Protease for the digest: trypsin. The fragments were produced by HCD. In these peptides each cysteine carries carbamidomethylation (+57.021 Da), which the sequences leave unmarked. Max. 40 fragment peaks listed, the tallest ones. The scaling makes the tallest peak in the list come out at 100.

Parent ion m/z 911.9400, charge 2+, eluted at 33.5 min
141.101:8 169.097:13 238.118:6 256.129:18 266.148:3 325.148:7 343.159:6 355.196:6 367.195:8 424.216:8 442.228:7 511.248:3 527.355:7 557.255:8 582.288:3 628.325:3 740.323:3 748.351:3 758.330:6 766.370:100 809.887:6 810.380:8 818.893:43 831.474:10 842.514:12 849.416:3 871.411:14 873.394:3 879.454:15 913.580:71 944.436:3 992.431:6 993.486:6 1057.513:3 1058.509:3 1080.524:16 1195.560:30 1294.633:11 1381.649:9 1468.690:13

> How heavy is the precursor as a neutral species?
1821.865 Da, obtained as 2 × (m/z − 1.00728).

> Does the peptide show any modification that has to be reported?
No.

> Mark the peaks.
766.370 is y7; 818.893 is y16²⁺; 1195.560 is y11; 256.129 is SPA internal; 1080.524 is y10; 879.454 is y8; 169.097 is b2-H2O; 1468.690 is y14; 1294.633 is y12; 1381.649 is y13; 424.216 is b5-H2O; 810.380 is y16-NH3²⁺; 557.255 is PASSVD internal; 367.195 is y3; 442.228 is b5; 993.486 is y9; 238.118 is SPA-H2O internal; 343.159 is SPAS internal; 355.196 is b4; 809.887 is y16-H2O²⁺; 1058.509 is b11 13C; 511.248 is b6-H2O; 628.325 is b7; 1057.513 is b11; 748.351 is y7-H2O; 266.148 is b3-H2O; 944.436 is b10; 582.288 is y5

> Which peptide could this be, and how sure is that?
1) VSPASSVDSNIPSSQGYK: confident